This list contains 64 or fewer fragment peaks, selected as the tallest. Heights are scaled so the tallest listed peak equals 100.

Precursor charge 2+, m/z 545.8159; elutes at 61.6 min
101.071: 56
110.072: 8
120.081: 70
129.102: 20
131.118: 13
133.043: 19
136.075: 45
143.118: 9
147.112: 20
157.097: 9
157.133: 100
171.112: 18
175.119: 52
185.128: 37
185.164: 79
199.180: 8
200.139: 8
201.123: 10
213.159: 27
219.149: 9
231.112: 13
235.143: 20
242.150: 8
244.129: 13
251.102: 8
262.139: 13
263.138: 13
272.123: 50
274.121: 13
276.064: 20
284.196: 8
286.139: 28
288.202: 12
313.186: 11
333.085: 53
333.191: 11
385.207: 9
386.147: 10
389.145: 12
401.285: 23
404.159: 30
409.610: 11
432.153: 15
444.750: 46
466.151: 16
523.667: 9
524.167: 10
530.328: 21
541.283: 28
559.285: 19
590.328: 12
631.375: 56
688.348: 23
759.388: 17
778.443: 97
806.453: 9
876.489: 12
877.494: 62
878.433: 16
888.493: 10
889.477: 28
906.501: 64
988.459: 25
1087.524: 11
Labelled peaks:
y1 175.119
y2 288.202
y3 401.285
y4 530.328
y5 631.375
y6 778.443
y7 906.501
b2 185.128
b3 313.186
y7-H2O 888.493
y7-NH3 889.477
y7-H2O(2+) 444.750
a2 157.133
Q immonium 101.071
F immonium 120.081
Rank 1: ALQFTELIR
Estimated confidence: almost certain, 99%
Other possibilities: n/a
Mods: none; Elemental formula: C50H83N13O14; Precursor mass error: -0.9 ppm; Backbone bonds with an ion: 7 of 8; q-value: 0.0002; Protein match: VPS35 endosomal protein sorting factor-like isoform X1 (LOC116291162, A0A6P8HEJ2); Protein positions: 455-463; Precursor neutral mass: 1089.617 Da

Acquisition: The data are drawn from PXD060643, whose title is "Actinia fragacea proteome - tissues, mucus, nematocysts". The sample originates from Actinia fragacea. Sample conditions: material: nematocysts; extract: SDT buffer protein extract, trypsin digest. Proteins were subjected to digestion with trypsin. For these measurements the instrument was Q Exactive HF.